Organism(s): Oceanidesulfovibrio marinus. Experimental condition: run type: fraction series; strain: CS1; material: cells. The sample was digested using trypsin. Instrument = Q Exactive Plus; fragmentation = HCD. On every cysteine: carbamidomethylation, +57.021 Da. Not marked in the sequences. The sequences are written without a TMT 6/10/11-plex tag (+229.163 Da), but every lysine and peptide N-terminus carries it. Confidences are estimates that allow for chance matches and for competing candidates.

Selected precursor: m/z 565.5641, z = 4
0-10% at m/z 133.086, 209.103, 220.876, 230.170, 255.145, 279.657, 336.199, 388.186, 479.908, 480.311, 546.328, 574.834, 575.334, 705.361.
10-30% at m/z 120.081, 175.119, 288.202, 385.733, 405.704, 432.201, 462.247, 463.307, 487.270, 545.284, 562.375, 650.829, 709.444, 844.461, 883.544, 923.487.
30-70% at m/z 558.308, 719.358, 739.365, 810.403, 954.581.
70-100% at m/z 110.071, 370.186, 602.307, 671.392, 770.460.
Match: NADSMGIRPEHIFVSK (confidence 90%)
Modifications: only the fixed ones; Formula: C94[13C]8H165N25[15N]2O28S; Explained intensity: 34%; Cleavages seen: 6 of 15; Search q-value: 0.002; Protein's organism: Oceanidesulfovibrio marinus; Neutral mass: 2258.227 Da
Assigned peaks:
immonium H 110.071
immonium F 120.081
whole tag 230.170
y2 463.307
b11 3+ 479.908
y3 562.375
b10 2+ 650.829
y9 2+ 671.392
y4 709.444
b11 2+ 719.358